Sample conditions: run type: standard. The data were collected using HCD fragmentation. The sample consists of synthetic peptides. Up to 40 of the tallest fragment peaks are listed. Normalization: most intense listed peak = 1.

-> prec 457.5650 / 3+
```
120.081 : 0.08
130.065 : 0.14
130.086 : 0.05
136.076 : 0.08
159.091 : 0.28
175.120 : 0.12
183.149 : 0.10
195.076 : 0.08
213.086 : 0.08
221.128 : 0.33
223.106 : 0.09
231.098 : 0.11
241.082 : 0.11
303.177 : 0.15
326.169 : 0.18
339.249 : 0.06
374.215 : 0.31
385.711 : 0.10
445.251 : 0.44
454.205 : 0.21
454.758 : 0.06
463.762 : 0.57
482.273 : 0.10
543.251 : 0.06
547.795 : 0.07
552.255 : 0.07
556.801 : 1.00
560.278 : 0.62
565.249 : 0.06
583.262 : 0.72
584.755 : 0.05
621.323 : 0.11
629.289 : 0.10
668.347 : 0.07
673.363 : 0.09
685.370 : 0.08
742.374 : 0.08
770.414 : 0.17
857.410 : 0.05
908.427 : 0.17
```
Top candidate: EEWRPLDAAQR
Confidence: very strong
Chemical formula: C59H91N19O19; Monoisotopic mass: 1369.6739 Da; Backbone bonds with an ion: 10 of 10; Precursor neutral mass: 1369.673 Da; Order not shown by the fragments: none
Labelled peaks:
```
120.081 : 0.08 ?
130.065 : 0.14 ?
130.086 : 0.05 ?
136.076 : 0.08 ?
159.091 : 0.28 immonium W
175.120 : 0.12 y1+
183.149 : 0.10 ?
195.076 : 0.08 ?
213.086 : 0.08 ?
221.128 : 0.33 ?
223.106 : 0.09 ?
231.098 : 0.11 a2+
241.082 : 0.11 b2-H2O+
303.177 : 0.15 y2+
326.169 : 0.18 int PLD
339.249 : 0.06 ?
374.215 : 0.31 y3+
385.711 : 0.10 y7++
445.251 : 0.44 y4+
454.205 : 0.21 ?
454.758 : 0.06 y8-H2O++
463.762 : 0.57 y8++
482.273 : 0.10 int RPLD
543.251 : 0.06 y5-NH3+
547.795 : 0.07 y9-H2O++
552.255 : 0.07 ?
556.801 : 1.00 y9++
560.278 : 0.62 y5+
565.249 : 0.06 ?
583.262 : 0.72 b4-H2O+
584.755 : 0.05 ?
621.323 : 0.11 y10++
629.289 : 0.10 ?
668.347 : 0.07 ?
673.363 : 0.09 y6+
685.370 : 0.08 ?
742.374 : 0.08 ?
770.414 : 0.17 y7+
857.410 : 0.05 ?
908.427 : 0.17 b7-H2O+
```